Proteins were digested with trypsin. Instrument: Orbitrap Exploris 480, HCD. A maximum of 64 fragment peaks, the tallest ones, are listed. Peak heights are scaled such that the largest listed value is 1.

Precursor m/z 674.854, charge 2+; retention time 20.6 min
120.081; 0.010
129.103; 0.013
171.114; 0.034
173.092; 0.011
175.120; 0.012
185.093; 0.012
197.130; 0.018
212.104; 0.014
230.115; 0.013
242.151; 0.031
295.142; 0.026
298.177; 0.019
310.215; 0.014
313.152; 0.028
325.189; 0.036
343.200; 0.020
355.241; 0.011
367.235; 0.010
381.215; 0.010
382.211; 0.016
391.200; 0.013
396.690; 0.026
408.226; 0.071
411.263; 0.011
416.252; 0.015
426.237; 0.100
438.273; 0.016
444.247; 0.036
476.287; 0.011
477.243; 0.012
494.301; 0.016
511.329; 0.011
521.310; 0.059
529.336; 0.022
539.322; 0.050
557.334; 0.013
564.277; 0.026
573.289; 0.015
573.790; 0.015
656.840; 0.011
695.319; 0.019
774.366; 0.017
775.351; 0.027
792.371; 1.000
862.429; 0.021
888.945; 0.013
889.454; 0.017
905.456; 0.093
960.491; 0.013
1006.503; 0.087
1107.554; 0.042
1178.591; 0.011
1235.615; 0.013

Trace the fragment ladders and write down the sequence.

The precursor is at m/z 674.854, its charge is 2+, and its neutral mass is 1347.693 Da.

With water plus a proton (19.018) as the starting point, the y ladder from the C-terminus reads:
y1 175.120: +156.102 = R
y(n) 477.243: +302.123 = a gap of unknown composition
y(n) 564.277: +87.034 = S
y(n) 695.319: +131.042 = M
y(n) 792.371: +97.052 = P
y(n) 905.456: +113.085 = L/I
y(n) 1006.503: +101.047 = T
y(n) 1107.554: +101.051 = T
y(n) 1178.591: +71.037 = A
y(n) 1235.615: +57.024 = G
MH+ - last y ion: 113.09 = L/I

b series, read from the N-terminus, beginning at a proton (1.007):
b2 171.114: +170.107 = maybe A + V, or G + L/I; order not shown
b3 242.151: +71.037 = A
b4 343.200: +101.049 = T
b5 444.247: +101.047 = T
b6 557.334: +113.087 = L/I

What the steps support is LGATTLPMS[gap 302.123]R; they leave the rest open. Read L as L or I.

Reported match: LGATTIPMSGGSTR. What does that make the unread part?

GGST accounts for the 302.123 gap (calc. 302.123).
Whole peptide: calculated 1347.682 Da, measured 1347.693.

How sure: very high, 99%
Interpreted peaks:
175.120  y1
477.243  y5
564.277  y6
695.319  y7
792.371  y8
396.690  y8++
905.456  y9
1006.503  y10
1107.554  y11
1178.591  y12
1235.615  y13
171.114  b2
242.151  b3
343.200  b4
444.247  b5
557.334  b6
774.366  y8-H2O
775.351  y8-NH3
325.189  b4-H2O
426.237  b5-H2O
539.322  b6-H2O
416.252  a5
529.336  a6
173.092  int AT
212.104  int GAT-H2O
230.115  int GAT